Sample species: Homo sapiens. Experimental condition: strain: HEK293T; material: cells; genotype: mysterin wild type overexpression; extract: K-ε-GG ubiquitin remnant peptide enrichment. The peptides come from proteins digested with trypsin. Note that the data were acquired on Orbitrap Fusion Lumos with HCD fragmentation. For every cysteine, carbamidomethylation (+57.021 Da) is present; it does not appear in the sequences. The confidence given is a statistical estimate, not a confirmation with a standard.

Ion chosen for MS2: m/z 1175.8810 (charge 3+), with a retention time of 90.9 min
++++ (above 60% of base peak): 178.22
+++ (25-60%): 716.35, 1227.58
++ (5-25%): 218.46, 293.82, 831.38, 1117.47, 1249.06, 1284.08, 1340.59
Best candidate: VLSDVDAFIAYVGTDQK[GG]SCDPGLEDPCGLNR - low, 60%
Observed mass: 3524.621 Da
Ion assignments: 716.35 (y6); 831.38 (y7); 1227.58 (y11)